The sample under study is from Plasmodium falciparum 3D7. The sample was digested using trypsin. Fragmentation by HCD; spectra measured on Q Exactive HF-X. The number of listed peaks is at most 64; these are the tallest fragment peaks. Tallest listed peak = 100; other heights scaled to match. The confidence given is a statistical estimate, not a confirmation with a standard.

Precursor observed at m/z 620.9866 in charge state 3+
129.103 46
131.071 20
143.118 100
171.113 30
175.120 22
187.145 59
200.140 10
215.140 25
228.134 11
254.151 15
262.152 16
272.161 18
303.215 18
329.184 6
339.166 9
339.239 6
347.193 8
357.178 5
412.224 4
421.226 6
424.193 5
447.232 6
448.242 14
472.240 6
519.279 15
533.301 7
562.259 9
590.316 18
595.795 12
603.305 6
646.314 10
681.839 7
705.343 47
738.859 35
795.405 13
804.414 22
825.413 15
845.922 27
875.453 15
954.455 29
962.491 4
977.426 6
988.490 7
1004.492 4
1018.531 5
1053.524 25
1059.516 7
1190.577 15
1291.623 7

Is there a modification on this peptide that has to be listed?
No modification to report.

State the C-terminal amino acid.
R, arginine.

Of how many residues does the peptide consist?
A total of 16 residues.

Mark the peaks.
175.12: y1 +R
303.22: y2 +K
533.30: y4 +TE
825.41: y6 +YE
954.46: y7 +E
1053.52: y8 +V
1190.58: y9 +H
595.80: y9++
1291.62: y10 +T
646.31: y10++
681.84: y11++ +A
738.86: y12++ +N
795.41: y13++ +I
845.92: y14++ +T
171.11: b2 +GI
272.16: b3 +T
254.15: b3-H2O
1018.53: b10-H2O
143.12: a2
187.15: internal-IT-CO
200.14: internal-IN-CO
215.14: internal-IT
228.13: internal-IN
329.18: internal-TIN
424.19: internal-NATH

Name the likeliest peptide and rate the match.
GITINATHVEYETEKR [firm]

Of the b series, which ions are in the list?
b2 and b3.

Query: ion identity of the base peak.
At m/z 143.118: a2, corresponding to the first 2 residues (GI), charge 1+, minus CO.